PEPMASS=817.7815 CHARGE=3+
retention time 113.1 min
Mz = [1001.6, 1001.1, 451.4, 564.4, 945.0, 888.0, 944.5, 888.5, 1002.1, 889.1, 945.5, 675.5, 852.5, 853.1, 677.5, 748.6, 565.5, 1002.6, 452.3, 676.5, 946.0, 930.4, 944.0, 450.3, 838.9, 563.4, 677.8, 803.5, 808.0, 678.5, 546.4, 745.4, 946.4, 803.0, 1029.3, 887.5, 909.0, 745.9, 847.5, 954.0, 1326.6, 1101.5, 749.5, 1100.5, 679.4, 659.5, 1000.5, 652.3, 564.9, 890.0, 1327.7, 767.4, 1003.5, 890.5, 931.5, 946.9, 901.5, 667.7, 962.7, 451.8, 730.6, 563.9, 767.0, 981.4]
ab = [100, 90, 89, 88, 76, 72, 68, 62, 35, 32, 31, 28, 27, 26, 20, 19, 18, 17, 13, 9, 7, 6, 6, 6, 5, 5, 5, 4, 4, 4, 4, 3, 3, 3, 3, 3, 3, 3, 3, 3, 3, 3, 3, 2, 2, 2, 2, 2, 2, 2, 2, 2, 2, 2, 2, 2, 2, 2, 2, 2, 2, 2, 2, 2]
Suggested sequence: [+304.2071]-EAGIPEFYDYDVALIK[+304.2071] (0.99)
Modifications: a TMTpro tag on the N-terminus and a TMTpro tag on K16
Elemental formula: C103[13C]14H177N19[15N]4O33
Calculated monoisotopic mass: 2450.3230 Da
Matched intensity: 51%
Bond coverage: 9 of 15
Precursor neutral mass: 2450.323 Da
Explained peaks: 451.4 [y1], 564.4 [y2], 677.5 [y3], 748.6 [y4], 847.5 [y5], 962.7 [y6], 563.4 [y7²⁺], 675.5 [b4], 901.5 [b6], 1326.6 [b9], 745.4 [b10²⁺], 803.0 [b11²⁺], 852.5 [b12²⁺], 888.0 [b13²⁺], 944.5 [b14²⁺], 1001.1 [b15²⁺], 546.4 [y2-H2O], 659.5 [y3-H2O], 676.5 [b4 13C], 749.5 [y4 13C], 1327.7 [b9 13C]

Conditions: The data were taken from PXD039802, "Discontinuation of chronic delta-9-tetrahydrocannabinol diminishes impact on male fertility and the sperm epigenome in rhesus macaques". The specimen is from Macaca mulatta. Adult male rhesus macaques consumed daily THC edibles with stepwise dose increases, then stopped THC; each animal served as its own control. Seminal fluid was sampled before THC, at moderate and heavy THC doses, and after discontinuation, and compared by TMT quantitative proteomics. Sample details: run type: fraction series; material: seminal fluid; mixed conditions: pre-THC, moderate THC, heavy THC and post-discontinuation samples plus pooled reference. Protease: trypsin. Instrument for these spectra: Orbitrap Fusion. Fragments were measured at unit resolution, so match them within 0.5 m/z.